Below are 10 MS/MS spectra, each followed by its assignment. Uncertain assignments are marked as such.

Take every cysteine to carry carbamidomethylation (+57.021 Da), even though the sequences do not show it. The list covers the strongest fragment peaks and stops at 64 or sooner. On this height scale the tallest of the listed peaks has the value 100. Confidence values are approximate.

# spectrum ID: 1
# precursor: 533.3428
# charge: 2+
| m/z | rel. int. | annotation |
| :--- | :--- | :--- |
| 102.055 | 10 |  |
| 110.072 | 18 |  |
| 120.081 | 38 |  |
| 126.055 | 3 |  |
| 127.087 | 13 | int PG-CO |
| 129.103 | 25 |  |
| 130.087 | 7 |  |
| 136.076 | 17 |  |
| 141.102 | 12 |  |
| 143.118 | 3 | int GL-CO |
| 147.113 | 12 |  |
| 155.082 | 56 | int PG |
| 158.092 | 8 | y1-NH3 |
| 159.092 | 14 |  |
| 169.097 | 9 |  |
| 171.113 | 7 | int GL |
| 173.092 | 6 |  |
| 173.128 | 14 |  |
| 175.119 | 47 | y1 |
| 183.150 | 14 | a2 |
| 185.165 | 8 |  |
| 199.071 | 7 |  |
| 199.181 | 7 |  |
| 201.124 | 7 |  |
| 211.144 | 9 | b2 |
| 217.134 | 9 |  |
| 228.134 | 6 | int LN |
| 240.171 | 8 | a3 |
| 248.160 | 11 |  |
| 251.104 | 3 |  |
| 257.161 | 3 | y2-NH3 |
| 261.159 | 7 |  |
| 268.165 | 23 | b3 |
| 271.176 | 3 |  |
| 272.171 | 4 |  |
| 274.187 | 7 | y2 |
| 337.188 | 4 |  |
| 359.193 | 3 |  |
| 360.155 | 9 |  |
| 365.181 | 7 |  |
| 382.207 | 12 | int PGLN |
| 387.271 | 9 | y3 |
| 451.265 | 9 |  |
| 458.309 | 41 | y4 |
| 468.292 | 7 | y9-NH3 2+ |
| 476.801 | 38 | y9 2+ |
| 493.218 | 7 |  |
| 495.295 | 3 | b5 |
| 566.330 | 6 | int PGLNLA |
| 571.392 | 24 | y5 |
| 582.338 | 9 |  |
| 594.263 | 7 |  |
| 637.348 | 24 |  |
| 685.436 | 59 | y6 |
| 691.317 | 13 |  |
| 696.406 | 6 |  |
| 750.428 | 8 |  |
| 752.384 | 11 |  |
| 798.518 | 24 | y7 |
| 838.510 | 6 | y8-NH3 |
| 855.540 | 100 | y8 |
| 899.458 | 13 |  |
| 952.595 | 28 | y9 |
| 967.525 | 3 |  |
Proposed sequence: IPGLNLAIVR (confidence 99%)
Calculated monoisotopic mass: 1064.6706 Da; Error: +0.4 ppm; Intensity explained: 59%

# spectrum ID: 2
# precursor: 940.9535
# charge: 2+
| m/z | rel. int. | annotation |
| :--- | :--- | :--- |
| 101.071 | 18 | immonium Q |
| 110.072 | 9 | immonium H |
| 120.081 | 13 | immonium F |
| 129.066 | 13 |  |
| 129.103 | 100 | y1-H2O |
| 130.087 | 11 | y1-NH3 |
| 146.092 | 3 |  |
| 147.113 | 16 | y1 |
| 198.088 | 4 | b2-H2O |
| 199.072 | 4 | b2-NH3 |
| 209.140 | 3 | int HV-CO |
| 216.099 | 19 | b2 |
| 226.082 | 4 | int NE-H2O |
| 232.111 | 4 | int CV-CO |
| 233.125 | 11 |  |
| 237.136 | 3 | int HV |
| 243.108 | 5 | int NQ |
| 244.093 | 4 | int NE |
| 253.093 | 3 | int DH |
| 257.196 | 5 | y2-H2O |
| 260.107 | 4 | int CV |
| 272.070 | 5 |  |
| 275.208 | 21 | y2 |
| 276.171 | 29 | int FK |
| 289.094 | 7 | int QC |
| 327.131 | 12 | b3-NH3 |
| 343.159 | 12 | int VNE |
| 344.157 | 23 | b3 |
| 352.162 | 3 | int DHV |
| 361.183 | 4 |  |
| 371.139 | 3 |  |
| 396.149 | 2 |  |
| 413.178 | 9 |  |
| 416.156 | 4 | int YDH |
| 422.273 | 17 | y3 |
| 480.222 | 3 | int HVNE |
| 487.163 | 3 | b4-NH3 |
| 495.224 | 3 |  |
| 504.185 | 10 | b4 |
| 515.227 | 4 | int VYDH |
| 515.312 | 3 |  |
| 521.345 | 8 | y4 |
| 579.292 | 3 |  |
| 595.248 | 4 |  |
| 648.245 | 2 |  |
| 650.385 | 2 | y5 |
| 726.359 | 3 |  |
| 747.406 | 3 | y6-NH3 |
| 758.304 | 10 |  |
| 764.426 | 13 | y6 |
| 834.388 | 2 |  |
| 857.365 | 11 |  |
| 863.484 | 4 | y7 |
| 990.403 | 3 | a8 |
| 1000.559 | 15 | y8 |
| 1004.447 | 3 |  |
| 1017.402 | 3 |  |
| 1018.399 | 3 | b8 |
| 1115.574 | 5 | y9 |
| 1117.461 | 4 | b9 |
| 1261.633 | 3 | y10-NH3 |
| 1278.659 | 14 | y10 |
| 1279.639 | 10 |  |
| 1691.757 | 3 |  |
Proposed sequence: TNQCVYDHVNEVFKK (confidence 99%)
Calculated monoisotopic mass: 1879.8887 Da; Error: +2.0 ppm; Intensity explained: 80%

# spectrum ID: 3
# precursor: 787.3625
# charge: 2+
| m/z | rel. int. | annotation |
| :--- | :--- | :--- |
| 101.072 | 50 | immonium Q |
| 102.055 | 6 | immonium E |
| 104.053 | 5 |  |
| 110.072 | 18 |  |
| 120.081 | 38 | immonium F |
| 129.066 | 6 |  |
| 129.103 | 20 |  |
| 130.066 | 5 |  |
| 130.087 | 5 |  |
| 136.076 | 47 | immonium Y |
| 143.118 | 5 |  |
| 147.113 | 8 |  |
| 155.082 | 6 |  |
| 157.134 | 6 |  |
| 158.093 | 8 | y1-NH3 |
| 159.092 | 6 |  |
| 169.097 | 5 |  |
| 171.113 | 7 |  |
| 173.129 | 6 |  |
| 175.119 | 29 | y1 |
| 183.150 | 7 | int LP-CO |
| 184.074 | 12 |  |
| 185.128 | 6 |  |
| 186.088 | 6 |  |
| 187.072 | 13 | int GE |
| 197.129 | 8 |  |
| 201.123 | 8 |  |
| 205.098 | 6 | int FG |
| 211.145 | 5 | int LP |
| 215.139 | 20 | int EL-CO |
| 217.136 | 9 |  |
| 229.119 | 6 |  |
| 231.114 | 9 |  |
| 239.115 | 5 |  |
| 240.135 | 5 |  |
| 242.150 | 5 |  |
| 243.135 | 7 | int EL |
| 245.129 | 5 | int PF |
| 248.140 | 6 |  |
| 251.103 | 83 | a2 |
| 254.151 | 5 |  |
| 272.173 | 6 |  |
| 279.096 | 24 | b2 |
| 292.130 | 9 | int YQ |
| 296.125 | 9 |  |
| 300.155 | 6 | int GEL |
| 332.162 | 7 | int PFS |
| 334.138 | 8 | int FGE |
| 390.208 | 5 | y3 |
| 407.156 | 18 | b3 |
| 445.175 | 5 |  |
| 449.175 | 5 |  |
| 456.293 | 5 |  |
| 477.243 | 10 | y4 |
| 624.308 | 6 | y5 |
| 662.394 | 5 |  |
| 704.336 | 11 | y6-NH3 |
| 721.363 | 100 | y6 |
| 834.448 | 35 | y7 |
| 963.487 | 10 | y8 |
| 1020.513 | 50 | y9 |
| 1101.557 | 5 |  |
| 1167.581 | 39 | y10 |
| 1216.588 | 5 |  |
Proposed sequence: DYQFGELPFSSQR (confidence 90%)
Calculated monoisotopic mass: 1572.7209 Da; Error: -6.6 ppm; Intensity explained: 73%

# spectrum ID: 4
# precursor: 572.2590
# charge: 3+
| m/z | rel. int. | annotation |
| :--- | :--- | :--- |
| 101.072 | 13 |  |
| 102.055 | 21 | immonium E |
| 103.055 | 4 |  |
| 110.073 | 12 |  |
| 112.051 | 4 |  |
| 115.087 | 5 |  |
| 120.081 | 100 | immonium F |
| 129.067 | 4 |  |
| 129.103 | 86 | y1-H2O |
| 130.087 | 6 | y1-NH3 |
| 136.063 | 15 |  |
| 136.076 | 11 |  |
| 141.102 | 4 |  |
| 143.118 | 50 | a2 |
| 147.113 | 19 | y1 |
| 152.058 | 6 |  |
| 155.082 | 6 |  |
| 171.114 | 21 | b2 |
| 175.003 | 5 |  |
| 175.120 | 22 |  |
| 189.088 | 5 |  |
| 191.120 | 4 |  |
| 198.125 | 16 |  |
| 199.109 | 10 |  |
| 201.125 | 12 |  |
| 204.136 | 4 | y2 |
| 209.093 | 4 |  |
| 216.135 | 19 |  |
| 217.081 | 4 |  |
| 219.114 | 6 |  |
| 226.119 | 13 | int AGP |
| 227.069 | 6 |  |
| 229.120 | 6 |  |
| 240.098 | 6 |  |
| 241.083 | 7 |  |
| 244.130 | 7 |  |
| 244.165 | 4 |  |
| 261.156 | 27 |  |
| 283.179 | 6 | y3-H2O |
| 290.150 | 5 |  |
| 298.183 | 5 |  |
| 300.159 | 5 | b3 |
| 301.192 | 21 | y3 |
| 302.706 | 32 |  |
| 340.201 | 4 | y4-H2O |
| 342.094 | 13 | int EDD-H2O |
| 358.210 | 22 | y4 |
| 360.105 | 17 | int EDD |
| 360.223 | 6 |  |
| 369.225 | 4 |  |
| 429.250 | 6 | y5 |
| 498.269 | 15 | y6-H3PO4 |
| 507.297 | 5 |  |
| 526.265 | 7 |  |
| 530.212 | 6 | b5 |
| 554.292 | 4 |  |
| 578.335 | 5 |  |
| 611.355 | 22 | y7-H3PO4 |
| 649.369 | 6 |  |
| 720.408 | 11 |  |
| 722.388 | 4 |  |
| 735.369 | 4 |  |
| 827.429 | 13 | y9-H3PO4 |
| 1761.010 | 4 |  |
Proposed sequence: AVEDDIFSELS(ph)AGPGK (confidence 98%)
Calculated monoisotopic mass: 1713.7499 Da; Error: +3.1 ppm; Intensity explained: 57%

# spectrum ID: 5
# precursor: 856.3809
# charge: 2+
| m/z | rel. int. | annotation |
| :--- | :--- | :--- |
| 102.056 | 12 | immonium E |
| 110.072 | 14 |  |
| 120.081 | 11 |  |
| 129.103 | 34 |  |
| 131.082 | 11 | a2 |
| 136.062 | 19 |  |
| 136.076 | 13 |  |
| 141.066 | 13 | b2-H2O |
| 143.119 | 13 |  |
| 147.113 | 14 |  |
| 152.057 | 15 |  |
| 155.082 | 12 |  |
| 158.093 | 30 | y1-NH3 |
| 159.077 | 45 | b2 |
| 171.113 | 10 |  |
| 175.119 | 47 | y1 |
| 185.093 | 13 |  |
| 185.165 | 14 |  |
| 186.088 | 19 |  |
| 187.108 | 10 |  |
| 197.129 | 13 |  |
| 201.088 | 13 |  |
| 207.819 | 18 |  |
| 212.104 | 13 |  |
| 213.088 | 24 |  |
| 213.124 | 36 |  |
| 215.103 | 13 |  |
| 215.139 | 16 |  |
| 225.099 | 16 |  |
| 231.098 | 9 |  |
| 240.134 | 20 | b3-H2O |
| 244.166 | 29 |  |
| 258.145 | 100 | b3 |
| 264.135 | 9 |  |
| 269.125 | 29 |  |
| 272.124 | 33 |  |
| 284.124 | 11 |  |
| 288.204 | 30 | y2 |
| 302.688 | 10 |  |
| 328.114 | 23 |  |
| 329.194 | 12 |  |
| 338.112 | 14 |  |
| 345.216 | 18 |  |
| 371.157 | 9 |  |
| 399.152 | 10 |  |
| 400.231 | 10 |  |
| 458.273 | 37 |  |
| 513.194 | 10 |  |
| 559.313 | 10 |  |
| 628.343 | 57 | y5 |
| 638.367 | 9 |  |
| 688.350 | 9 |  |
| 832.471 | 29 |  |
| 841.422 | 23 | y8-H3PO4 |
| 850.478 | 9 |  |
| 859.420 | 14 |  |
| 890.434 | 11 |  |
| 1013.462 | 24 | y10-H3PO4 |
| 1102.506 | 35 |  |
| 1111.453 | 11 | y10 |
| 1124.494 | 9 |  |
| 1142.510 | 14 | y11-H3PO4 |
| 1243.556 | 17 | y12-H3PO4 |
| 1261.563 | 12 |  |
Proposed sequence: SAVITEGDGSS(ph)PNELR (confidence 75%) / SAVITEGDGS(ph)SPNELR (confidence 20%)
Same sequence; the site is what is uncertain.

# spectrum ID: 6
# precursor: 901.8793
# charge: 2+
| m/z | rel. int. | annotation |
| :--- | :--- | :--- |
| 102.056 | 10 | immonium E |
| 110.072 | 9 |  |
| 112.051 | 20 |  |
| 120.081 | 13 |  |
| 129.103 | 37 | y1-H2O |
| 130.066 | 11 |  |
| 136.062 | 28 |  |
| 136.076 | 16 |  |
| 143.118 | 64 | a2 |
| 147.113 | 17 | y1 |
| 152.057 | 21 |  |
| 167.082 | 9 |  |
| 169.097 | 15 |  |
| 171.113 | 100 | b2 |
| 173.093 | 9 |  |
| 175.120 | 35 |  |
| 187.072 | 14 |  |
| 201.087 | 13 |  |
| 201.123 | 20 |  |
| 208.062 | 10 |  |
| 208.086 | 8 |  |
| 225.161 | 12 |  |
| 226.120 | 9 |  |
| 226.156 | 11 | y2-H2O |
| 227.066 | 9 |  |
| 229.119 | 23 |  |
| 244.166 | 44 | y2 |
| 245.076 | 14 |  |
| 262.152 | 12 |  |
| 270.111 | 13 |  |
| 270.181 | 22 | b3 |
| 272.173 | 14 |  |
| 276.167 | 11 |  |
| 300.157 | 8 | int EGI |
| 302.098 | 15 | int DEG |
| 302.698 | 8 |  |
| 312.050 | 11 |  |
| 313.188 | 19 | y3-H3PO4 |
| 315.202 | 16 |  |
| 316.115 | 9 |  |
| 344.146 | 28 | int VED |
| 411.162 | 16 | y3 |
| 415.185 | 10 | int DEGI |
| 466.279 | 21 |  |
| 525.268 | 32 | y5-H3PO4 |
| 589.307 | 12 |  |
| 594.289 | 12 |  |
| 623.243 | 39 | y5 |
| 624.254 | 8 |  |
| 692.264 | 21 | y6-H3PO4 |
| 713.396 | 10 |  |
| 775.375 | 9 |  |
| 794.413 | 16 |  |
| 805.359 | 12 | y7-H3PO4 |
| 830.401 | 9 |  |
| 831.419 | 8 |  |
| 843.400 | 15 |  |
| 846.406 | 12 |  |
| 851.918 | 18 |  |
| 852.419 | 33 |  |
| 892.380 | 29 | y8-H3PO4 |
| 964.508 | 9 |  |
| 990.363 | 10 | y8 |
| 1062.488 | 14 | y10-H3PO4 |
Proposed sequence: AVVEDEGISLS(ph)PDS(ph)PK (confidence 95%)
Calculated monoisotopic mass: 1801.7424 Da; Error: +0.9 ppm; Intensity explained: 48%

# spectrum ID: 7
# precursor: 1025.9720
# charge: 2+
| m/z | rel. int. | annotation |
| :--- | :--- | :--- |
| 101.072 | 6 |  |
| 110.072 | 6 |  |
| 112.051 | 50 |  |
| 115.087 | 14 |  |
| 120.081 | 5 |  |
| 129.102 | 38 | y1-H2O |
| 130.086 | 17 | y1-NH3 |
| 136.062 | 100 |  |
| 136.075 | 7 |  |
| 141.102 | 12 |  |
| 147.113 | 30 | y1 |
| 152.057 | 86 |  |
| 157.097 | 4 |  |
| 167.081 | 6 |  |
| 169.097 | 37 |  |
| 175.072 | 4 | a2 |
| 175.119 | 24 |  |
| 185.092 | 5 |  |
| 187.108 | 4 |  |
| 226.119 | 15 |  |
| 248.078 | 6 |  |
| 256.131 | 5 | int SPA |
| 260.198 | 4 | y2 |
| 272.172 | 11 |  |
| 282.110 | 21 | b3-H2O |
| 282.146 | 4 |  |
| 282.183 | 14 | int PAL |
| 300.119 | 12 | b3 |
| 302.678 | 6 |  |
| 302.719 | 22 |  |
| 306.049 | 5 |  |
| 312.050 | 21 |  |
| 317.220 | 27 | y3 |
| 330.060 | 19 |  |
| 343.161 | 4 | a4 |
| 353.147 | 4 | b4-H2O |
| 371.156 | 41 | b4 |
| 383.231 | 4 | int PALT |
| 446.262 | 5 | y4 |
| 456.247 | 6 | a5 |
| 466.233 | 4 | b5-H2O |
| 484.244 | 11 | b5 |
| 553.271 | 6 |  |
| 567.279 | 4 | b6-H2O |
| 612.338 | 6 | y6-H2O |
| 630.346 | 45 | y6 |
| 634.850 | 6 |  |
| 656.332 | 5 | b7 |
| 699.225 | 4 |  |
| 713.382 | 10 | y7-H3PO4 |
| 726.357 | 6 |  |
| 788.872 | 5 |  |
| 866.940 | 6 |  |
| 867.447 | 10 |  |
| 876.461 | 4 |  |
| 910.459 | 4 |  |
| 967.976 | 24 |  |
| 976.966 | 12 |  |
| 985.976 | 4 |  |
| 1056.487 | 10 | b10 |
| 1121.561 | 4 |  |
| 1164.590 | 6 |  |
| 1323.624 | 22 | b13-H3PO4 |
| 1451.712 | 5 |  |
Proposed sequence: DSPALTADERPST(ph)PSEGLK (confidence 90%) / DSPALTADERPS(ph)TPSEGLK (confidence 10%)
Same sequence; the site is what is uncertain.
Calculated monoisotopic mass: 2049.9256 Da; Error: +1.9 ppm; Intensity explained: 38%

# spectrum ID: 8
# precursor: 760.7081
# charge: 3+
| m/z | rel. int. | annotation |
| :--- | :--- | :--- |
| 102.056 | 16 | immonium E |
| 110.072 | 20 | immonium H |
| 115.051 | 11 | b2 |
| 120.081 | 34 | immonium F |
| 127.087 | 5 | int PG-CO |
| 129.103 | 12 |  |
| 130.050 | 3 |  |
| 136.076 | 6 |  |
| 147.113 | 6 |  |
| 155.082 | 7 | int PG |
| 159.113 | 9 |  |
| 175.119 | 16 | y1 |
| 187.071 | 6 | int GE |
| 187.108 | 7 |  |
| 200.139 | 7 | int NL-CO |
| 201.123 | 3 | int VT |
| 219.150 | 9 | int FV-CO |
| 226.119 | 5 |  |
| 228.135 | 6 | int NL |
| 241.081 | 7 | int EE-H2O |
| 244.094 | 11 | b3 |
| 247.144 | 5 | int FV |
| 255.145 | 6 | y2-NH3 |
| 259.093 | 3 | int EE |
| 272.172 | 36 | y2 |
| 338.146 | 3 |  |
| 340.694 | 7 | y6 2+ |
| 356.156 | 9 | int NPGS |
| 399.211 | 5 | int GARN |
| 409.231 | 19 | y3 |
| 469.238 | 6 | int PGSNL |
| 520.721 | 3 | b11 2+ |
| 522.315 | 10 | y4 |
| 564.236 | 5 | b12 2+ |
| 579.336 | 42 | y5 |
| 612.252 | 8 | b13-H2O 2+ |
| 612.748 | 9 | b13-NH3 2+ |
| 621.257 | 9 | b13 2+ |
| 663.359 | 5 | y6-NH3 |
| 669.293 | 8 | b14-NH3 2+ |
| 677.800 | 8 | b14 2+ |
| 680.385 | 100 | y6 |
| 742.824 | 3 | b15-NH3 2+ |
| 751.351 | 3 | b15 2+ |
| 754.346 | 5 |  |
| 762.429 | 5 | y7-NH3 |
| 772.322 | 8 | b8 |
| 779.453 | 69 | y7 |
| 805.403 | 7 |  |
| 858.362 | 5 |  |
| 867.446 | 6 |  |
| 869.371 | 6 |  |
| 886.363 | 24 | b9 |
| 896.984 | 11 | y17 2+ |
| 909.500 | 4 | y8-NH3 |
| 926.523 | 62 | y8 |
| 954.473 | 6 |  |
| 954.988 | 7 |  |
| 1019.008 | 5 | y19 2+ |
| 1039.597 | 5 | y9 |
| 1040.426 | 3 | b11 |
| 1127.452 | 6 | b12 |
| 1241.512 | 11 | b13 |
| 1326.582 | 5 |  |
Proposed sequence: GGEEDGARNPGSNLFVTGIHPR (confidence 99%)
Calculated monoisotopic mass: 2279.1043 Da; Error: -0.8 ppm; Intensity explained: 87%

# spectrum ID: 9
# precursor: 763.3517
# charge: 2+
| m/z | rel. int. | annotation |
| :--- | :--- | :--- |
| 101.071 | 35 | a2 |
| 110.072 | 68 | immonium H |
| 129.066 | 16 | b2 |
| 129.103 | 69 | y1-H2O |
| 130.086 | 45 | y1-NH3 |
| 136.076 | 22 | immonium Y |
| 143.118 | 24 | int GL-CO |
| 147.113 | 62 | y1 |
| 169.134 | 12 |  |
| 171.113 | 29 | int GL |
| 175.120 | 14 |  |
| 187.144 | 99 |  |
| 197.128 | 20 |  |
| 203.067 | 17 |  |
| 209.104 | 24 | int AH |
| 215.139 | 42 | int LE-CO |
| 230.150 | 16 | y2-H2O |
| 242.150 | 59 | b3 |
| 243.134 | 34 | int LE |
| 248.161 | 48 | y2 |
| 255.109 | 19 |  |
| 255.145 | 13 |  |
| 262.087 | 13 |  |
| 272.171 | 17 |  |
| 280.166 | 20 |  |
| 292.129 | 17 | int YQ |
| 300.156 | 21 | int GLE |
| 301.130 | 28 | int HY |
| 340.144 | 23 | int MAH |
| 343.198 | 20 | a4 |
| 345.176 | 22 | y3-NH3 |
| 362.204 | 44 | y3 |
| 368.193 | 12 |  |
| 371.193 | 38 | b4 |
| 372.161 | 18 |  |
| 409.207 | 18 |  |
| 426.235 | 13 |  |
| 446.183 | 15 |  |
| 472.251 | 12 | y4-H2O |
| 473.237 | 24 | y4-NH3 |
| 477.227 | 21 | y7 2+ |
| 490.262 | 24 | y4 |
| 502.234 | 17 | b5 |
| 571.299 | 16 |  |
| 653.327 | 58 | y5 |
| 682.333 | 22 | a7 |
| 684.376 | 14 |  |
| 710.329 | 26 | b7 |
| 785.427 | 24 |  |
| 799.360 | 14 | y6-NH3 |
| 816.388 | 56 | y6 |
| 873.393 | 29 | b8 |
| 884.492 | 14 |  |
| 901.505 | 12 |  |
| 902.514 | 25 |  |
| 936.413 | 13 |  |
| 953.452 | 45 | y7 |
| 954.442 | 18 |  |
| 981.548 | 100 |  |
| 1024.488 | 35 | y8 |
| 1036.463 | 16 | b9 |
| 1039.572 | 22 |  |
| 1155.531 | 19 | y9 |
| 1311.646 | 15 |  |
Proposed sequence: AGLEMAHYYQNTK (confidence 90%)
Calculated monoisotopic mass: 1524.7031 Da; Error: -9.3 ppm; Intensity explained: 67%

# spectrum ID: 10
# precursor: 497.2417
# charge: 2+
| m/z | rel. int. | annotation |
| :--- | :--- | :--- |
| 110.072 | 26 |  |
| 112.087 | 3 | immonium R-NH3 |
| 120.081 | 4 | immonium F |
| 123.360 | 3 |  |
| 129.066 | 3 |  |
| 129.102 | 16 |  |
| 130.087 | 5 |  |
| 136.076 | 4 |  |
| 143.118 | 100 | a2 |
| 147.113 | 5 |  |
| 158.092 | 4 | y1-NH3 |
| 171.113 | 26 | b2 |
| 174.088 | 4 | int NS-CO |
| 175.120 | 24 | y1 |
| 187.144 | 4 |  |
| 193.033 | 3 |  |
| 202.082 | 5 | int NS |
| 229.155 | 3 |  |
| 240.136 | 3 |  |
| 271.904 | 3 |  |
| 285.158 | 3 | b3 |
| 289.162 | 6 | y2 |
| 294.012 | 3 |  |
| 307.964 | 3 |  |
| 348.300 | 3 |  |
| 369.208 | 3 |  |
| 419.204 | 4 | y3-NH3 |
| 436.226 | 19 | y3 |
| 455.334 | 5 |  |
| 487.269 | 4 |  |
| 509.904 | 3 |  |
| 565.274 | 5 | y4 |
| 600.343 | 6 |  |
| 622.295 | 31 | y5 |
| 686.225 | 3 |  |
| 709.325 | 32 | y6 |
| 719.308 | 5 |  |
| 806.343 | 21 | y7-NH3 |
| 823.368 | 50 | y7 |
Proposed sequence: AVNSGEFNR (confidence 99%)
Calculated monoisotopic mass: 992.4676 Da; Error: +1.3 ppm; Intensity explained: 75%

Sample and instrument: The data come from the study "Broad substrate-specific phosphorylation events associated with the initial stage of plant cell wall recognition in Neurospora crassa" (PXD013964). The biological material was derived from Neurospora crassa. Enzyme: trypsin. Spectra from Q Exactive.